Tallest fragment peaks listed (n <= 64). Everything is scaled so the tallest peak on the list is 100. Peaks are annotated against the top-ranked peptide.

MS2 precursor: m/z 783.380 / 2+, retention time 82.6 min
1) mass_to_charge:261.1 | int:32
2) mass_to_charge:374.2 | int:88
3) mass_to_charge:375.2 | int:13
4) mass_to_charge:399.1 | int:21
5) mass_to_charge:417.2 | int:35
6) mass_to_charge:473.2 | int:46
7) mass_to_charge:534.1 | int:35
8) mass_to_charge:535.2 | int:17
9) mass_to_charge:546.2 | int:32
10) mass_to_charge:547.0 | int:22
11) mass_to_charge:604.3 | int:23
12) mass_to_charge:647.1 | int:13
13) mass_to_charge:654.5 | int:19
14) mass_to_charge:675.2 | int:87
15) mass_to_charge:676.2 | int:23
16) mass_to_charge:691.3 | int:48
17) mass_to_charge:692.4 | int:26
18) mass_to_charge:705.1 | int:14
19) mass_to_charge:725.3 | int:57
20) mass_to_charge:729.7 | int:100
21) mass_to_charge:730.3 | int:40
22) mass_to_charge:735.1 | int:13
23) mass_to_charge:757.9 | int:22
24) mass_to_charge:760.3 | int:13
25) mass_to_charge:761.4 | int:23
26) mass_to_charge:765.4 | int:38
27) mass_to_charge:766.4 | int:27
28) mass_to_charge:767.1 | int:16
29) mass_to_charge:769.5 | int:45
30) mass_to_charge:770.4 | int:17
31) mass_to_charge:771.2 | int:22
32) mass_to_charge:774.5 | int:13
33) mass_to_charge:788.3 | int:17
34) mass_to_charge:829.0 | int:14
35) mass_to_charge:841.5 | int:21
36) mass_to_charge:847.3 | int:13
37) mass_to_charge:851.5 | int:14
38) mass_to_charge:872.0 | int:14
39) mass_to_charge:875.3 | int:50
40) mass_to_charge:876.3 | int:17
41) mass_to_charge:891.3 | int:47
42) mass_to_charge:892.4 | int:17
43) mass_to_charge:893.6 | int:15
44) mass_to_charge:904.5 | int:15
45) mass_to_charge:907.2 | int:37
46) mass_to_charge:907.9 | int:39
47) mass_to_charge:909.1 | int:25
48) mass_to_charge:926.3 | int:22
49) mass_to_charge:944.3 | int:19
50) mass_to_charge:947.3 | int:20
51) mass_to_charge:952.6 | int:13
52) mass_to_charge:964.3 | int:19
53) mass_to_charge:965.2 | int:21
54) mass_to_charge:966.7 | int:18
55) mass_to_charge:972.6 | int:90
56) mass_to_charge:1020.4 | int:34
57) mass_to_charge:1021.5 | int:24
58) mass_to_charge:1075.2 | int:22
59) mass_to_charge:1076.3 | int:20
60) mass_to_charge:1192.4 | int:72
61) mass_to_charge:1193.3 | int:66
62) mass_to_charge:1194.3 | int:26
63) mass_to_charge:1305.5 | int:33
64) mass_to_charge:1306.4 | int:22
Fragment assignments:
y2 261.1
y3 374.2
y3 isotope 375.2
b4-18 399.1
b4 417.2
y4 473.2
b5 546.2
y5 604.3
y12^2 654.5
b6 675.2
b6 isotope 676.2
y6 691.3
y6 isotope 692.4
a7 or y7-18 760.3
y7-17 761.4
b7-17 771.2
p-18^2 774.5
b7 788.3
a8 847.3
b8 875.3
b8 isotope 876.3
y8 891.3
y8 isotope 892.4
b9-18 944.3
y9 1020.4
y9 isotope 1021.5
b11 1192.4
b11 isotope 1193.3
b12 1305.5
b12 isotope 1306.4
Assignment: (pyro)-QFSAEEISSMVLNK (prob. 99%)
Modified residues: cyclisation to pyroglutamate on the N-terminus | Explained intensity: 51% | Cleavages seen: 10 of 13 | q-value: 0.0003 | Order not fixed by the main ion series: Q1-F2, S3-A4, N13-K14

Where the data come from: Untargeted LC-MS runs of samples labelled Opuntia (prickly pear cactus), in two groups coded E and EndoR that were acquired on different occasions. Protease for the digest: trypsin. Ions fragmented via CID. Fragment masses are of low resolution, good to about 0.5 m/z.